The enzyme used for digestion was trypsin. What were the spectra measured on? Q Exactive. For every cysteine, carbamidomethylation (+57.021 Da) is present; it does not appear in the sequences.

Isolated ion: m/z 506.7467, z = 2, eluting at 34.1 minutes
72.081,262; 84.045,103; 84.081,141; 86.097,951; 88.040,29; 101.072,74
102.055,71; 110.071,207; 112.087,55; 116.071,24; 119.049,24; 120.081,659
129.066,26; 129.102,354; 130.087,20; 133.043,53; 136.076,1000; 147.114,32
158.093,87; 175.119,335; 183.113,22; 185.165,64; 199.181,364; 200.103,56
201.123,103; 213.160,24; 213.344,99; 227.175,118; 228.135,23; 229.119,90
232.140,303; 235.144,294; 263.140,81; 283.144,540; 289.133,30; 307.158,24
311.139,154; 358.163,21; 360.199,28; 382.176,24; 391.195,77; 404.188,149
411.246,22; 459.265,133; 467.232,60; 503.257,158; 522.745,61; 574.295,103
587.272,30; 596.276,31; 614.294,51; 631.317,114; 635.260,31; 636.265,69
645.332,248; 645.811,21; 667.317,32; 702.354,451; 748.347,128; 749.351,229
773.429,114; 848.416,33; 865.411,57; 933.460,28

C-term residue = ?
Arginine, R.

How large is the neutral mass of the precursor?
In daltons, 1011.479, from (m/z − 1.00728) × 2.

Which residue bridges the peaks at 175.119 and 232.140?
They sit 57.021 apart, and that matches glycine (G) (residue mass 57.021).

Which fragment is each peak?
{"72.081": "immonium V", "84.045": "immonium Q-NH3", "88.040": "immonium D", "101.072": "immonium Q", "112.087": "immonium R-NH3", "120.081": "immonium F", "136.076": "immonium Y", "158.093": "y1-NH3", "175.119": "y1", "200.103": "int AQ", "228.135": "int QV", "232.140": "y2", "283.144": "a2", "307.158": "y6-H2O^2+", "311.139": "b2", "382.176": "b3", "404.188": "y4", "503.257": "y5", "614.294": "y6-NH3", "631.317": "y6", "702.354": "y7", "865.411": "y8"}

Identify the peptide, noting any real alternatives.
FYAQVGDGR (near certain)
Likely co-fragmented peptide: LLVEECKADVNAR (3+), giving b2 227.175, y3 360.199, y4 459.265, y5 574.295, y6 645.332, y7 773.429, y8 933.460